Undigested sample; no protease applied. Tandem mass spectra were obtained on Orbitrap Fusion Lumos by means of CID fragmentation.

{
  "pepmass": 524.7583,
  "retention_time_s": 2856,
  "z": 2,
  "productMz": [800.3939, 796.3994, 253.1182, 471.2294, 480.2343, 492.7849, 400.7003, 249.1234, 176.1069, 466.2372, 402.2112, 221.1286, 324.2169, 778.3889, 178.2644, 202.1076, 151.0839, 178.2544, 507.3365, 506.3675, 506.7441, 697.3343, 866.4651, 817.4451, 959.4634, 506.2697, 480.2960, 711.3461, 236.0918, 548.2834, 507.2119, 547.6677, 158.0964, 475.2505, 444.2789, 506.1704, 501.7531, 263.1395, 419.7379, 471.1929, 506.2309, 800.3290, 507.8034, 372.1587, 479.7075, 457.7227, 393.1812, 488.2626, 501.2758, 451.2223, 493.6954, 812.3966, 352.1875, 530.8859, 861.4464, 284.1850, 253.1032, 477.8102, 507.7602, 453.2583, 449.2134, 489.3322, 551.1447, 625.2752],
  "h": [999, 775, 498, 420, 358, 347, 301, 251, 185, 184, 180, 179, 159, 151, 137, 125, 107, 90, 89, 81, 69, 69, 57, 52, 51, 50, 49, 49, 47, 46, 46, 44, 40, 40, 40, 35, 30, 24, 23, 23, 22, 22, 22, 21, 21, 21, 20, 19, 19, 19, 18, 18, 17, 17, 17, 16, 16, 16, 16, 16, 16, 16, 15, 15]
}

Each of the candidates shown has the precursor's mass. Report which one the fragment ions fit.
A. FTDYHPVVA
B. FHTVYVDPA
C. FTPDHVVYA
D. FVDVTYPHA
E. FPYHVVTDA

C

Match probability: 0.99
Ions assigned:
* 221.1286 = a2
* 249.1234 = b2
* 253.1182 = y2
* 263.1395 = int(VY)
* 352.1875 = y3
* 400.7003 = y7(2+)
* 449.2134 = int(PDHV)
* 451.2223 = y8(2+)
* 471.2294 = b8-18(2+)
* 480.2343 = b8(2+)
* 548.2834 = int(PDHVV)
* 697.3343 = b6
* 711.3461 = int(PDHVVY)
* 778.3889 = b7-18
* 796.3994 = b7
* 800.3939 = y7
* 959.4634 = b8